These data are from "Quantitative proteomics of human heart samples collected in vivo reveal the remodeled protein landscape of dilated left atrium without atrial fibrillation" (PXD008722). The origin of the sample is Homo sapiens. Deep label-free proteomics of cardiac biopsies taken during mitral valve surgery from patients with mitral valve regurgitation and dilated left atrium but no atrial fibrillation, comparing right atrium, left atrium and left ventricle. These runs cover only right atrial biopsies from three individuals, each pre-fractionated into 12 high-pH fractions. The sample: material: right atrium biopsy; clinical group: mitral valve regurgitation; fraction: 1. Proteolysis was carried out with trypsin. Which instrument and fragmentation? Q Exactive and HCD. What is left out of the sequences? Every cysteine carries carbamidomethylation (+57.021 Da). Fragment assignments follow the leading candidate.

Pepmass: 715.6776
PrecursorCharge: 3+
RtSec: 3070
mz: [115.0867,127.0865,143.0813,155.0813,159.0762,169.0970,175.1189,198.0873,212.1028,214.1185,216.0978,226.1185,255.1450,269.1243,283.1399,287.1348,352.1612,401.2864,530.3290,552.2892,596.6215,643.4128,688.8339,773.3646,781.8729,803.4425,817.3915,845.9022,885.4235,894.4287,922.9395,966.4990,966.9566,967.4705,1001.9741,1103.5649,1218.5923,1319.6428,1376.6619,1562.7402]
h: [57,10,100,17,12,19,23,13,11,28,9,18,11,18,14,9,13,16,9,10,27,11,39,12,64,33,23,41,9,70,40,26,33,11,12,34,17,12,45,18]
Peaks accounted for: 175.1189 [y1], 401.2864 [y3], 530.3290 [y4], 643.4128 [y5], 803.4425 [y6], 966.4990 [y7], 1103.5649 [y8], 552.2892 [y8²⁺], 1218.5923 [y9], 1319.6428 [y10], 1376.6619 [y11], 688.8339 [y11²⁺], 1562.7402 [y12], 781.8729 [y12²⁺], 817.3915 [y13²⁺], 845.9022 [y14²⁺], 894.4287 [y15²⁺], 922.9395 [y16²⁺], 1001.9741 [y18²⁺], 143.0813 [b2], 214.1185 [b3], 773.3646 [y12-NH3²⁺], 885.4235 [y15-H2O²⁺], 283.1399 [b4-H2O], 115.0867 [a2], 127.0865 [GP-CO internal], 155.0813 [GP internal], 159.0762 [AS internal], 198.0873 [ASG-H2O internal], 212.1028 [GPG internal], 216.0978 [ASG internal], 226.1185 [PGA internal], 287.1348 [AASG internal]
Likeliest peptide: AAASGPGAWGTDHYCLELLR, secure
Modified residues: only the fixed ones; Elemental formula: C94H141N27O29S; Calculated monoisotopic mass: 2144.0109 Da; Precursor error: +0.0 ppm; Intensity explained: 87%; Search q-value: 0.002; From protein: NADH dehydrogenase (ubiquinone) complex I, assembly factor 6 (NDUFAF6, Q330K2); Position in protein: 47-66; Species: Homo sapiens; Measured neutral mass: 2144.011 Da; Peptide ends: one end was not made by the enzyme; Order not fixed by the main ion series: none